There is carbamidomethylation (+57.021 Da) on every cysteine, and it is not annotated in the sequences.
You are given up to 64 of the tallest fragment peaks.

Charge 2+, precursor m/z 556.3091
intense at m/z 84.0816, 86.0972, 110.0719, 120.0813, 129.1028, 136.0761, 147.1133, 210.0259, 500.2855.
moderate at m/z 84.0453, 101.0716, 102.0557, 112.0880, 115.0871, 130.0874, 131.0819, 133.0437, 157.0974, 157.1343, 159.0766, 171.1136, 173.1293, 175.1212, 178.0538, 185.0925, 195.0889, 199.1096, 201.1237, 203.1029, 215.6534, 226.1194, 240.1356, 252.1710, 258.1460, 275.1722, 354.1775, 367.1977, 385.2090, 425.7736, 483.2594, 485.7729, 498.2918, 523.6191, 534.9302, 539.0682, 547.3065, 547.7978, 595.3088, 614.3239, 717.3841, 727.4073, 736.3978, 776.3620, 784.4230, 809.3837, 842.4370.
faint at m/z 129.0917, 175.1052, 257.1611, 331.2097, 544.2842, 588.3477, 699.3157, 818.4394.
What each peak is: y1 +K (147.1133), y2 +Q (275.1722), y4 +PQ (500.2855), y5 +N (614.3239), y6 +L (727.4073), y7 +D (842.4370), y8 2+ +K (485.7729), b3 +(+27.99)-IKD (385.2090), b4 +L (498.2918), b8 2+ (483.2594), y1-H2O (129.1028), y1-NH3 (130.0874), y2-H2O (257.1611), y2-NH3 (258.1460), b2-H2O (252.1710), b3-H2O (367.1977), b5-NH3 (595.3088), precursor-H2O 2+ (547.3065), precursor-NH3 2+ (547.7978), int PQQ (354.1775), Imm-Q-NH3 (84.0453), Imm-K-NH3 (84.0816), Imm-L/I (86.0972), Imm-Q (101.0716)
Candidate peptides: {"(+27.99)-IKDLNPQQK": 0.90}
Modifications: formylation on the N-terminus
Error: +0.3 ppm
Bond coverage: 7 of 8
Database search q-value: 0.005
From protein: Uncharacterized protein (Esi_0020_0174, D8LI04)
Protein positions: 110-118
Protein's organism: Ectocarpus siliculosus

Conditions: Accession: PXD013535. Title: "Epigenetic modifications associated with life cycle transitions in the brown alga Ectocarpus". The material is from Ectocarpus siliculosus. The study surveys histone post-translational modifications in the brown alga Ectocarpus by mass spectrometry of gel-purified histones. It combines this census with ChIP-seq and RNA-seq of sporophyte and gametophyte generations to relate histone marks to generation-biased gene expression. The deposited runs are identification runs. Experimental condition: strain: Ec32; material: histones from isolated nuclei; extract: acid-extracted histones, SDS-PAGE gel band, protease digest. Digested with trypsin. The instrument in this experiment was Q Exactive HF-X; ions were fragmented by HCD.